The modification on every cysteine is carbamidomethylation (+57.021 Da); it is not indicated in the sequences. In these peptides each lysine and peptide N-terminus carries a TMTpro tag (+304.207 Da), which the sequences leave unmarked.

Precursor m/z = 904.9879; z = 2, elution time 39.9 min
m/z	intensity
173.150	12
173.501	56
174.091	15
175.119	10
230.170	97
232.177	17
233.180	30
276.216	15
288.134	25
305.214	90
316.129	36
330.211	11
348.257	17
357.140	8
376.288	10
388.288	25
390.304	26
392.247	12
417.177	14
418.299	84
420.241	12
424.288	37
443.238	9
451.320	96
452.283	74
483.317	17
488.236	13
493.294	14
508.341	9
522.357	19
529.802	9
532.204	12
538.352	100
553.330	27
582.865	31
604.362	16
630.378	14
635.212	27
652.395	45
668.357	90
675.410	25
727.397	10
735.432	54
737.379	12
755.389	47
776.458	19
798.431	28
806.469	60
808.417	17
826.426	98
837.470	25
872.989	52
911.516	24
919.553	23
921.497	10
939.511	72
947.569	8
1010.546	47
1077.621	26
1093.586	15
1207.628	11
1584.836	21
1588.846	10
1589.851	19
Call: FTDSAIAM[+15.9949]NSK
Match probability: 0.99
Molecular formula: C66[13C]14H131N15[15N]4O25S
Monoisotopic mass: 1807.9635 Da
Explained intensity: 58%
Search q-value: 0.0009
Interpreted peaks:
  305.214 tag ion
  424.288 a1
  451.320 y1
  452.283 b1
  538.352 y2
  553.330 b2
  652.395 y3
  668.357 b3
  727.397 a4
  735.432 y4-CH4SO
  737.379 b4-H2O
  755.389 b4
  798.431 a5
  806.469 y5-CH4SO
  808.417 b5-H2O
  826.426 b5
  872.989 precursor-CH4SO^2
  911.516 a6
  919.553 y6-CH4SO
  921.497 b6-H2O
  939.511 b6
  1010.546 b7
  1077.621 y8-CH4SO
  1093.586 b8-CH4SO
  1207.628 b9-CH4SO

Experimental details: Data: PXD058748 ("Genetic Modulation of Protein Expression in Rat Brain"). Source species: Rattus norvegicus. Sample conditions: material: whole brain. The protein sample was treated with trypsin for digestion. Spectra were acquired by HCD fragmentation; the instrument was Orbitrap Fusion.